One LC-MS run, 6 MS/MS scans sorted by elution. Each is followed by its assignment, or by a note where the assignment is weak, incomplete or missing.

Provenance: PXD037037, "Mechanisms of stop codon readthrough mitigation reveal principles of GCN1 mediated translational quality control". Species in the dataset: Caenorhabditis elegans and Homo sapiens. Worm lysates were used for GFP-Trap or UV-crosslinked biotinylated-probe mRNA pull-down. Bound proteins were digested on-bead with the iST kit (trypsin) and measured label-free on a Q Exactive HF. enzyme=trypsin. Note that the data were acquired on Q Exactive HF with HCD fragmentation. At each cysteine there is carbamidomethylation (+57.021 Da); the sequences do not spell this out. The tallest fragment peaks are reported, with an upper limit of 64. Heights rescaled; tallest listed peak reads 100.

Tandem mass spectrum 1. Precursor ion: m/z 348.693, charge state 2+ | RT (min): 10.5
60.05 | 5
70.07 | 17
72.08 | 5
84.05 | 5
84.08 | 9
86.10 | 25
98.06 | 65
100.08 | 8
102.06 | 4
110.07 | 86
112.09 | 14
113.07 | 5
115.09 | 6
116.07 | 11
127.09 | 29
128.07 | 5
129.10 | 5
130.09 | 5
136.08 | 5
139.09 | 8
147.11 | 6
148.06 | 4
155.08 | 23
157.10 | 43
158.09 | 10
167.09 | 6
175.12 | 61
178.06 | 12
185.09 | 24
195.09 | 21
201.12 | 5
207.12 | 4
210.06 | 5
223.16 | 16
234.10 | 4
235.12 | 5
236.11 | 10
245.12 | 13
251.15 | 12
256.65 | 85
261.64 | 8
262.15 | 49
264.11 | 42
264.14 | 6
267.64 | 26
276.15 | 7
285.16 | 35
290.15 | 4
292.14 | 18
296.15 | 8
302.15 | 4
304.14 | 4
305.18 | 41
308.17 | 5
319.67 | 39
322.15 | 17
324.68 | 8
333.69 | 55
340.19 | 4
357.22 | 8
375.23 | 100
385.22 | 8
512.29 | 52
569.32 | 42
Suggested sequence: no reliable match

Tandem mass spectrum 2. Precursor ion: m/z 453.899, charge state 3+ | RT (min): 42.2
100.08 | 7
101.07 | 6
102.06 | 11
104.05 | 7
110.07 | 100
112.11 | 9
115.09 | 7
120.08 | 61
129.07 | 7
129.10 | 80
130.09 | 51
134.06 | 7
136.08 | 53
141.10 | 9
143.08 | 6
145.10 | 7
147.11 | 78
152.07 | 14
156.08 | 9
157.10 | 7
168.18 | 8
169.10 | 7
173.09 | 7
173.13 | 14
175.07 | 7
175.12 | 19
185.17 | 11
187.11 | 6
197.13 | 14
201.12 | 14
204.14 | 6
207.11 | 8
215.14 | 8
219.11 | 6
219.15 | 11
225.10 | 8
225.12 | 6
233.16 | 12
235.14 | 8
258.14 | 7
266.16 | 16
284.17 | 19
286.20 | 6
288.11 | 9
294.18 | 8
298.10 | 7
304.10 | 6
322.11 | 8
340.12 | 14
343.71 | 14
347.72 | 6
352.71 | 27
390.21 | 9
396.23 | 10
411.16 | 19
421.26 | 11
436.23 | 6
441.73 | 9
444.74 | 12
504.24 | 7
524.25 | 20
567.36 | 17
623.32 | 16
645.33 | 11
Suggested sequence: NSIYHNSHLFK - weak
What each peak is:
- 147.11: y1+
- 294.18: y2+
- 204.14: y3++
- 441.73: y7++
- 623.32: y10++
- 129.10: y1-H2O+
- 130.09: y1-NH3+
- 110.07: imm H
- 120.08: imm F
- 136.08: imm Y

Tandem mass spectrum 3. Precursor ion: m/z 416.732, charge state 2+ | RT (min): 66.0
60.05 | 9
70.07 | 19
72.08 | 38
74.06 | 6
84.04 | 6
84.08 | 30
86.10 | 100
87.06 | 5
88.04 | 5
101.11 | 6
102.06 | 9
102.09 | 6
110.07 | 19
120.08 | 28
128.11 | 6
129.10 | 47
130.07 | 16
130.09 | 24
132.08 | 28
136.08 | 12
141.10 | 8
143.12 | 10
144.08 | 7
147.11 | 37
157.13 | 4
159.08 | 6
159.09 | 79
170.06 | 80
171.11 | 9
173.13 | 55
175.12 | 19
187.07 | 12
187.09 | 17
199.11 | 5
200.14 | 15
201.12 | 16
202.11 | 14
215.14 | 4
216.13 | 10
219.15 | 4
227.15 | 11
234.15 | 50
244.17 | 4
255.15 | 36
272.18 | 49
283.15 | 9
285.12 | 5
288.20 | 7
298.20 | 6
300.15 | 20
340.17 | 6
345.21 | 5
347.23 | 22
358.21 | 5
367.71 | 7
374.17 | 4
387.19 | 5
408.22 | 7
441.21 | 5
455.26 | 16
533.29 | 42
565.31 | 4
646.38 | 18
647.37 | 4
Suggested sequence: WIGELSK - strong
What each peak is:
- 147.11: y1+
- 234.15: y2+
- 347.23: y3+
- 533.29: y5+
- 646.38: y6+
- 129.10: y1-H2O+
- 130.09: y1-NH3+
- 216.13: y2-H2O+
- 272.18: a2+
- 408.22: p-NH3++
- 300.15: int IGE
- 387.19: int GELS
- 60.05: imm S
- 84.04: imm E-H2O
- 84.08: imm K-NH3
- 86.10: imm L/I
- 101.11: imm K
- 102.06: imm E
- 159.09: imm W

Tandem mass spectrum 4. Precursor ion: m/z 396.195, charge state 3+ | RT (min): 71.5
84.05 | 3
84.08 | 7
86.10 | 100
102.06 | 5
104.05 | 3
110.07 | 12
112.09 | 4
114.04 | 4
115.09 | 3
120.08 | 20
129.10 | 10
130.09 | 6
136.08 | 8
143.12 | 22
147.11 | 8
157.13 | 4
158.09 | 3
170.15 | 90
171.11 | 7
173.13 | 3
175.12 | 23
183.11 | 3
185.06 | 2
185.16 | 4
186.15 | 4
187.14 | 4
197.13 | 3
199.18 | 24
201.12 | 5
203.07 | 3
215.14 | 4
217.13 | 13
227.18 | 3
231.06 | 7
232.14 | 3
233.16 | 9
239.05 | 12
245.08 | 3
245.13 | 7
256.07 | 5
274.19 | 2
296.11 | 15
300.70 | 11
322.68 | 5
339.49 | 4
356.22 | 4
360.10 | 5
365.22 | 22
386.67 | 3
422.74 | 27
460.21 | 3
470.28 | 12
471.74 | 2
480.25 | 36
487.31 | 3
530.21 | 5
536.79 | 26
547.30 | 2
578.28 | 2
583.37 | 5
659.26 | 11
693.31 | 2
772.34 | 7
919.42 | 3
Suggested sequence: none found

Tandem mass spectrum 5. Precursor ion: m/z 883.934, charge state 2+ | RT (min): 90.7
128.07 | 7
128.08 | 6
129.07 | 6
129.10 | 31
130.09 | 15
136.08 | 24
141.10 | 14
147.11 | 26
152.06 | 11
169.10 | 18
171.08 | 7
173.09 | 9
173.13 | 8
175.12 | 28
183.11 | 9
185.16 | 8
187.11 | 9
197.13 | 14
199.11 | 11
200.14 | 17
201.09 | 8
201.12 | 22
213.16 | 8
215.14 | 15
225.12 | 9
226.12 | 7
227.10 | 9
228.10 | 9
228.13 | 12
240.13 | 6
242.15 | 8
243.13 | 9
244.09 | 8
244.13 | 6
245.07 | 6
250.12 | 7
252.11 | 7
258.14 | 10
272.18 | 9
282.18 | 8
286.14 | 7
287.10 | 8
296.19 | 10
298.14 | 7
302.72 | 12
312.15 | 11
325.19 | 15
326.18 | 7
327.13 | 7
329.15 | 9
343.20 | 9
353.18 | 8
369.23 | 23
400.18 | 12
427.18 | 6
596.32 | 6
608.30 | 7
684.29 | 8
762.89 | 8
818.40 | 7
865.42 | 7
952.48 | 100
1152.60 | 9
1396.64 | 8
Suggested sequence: not identified

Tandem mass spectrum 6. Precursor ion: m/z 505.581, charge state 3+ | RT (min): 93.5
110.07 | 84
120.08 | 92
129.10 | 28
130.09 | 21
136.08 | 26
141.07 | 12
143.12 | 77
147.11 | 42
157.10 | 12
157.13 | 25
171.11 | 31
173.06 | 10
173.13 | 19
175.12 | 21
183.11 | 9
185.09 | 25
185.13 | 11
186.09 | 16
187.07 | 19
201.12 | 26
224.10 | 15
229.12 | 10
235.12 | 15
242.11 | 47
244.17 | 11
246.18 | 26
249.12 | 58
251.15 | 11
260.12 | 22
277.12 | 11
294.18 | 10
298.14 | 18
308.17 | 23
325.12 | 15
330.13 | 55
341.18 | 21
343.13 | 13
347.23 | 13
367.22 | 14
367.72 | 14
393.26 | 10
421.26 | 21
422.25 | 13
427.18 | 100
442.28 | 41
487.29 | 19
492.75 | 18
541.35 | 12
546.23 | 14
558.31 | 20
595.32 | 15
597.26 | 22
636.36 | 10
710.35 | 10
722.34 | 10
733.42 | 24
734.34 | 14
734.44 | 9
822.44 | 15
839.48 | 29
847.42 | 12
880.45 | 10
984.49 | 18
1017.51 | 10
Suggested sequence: no confident match